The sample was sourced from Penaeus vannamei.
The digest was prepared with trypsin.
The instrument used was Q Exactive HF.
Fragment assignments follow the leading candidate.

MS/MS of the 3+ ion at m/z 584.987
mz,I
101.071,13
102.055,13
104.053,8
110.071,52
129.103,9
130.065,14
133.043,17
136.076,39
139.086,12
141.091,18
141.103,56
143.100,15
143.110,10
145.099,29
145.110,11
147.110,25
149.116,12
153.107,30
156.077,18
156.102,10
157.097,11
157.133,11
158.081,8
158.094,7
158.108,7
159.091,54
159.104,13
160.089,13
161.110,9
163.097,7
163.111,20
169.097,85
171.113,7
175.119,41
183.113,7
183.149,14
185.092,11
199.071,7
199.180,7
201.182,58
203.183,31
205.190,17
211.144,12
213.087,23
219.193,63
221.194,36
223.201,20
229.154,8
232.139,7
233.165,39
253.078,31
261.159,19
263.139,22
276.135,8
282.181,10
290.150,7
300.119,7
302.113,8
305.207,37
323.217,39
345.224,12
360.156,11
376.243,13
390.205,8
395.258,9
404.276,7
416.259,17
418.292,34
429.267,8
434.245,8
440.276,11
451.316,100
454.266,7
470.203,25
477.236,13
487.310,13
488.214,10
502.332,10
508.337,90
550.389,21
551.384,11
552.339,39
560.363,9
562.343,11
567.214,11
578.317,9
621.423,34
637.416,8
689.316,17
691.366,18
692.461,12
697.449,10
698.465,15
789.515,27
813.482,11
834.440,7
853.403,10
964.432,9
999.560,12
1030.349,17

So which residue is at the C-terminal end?
Lysine, K.

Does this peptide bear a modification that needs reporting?
Yes. Modification(s): an iTRAQ 8-plex tag on K13.

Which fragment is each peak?
451.316 (y1); 508.337 (y2); 621.423 (y3); 692.461 (y4); 789.515 (y5); 395.258 (y5++); 261.159 (b2); 390.205 (b3); 477.236 (b4); 689.316 (b6); 964.432 (b8); 233.165 (a2); 101.071 (imm Q); 102.055 (imm E)

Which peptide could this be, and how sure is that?
FLESPDFQPAIGK(+304.21) [very high, 99%]

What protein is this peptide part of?
Putative serine/threonine-protein phosphatase 2A 56 kDa regulatory subunit epsilon isoform (C7M84_013661, A0A3R7QI61), residues 44 to 56.

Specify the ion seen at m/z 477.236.
The m/z 477.236 peak is b4, meaning the first 4 residues (FLES), charge 1+.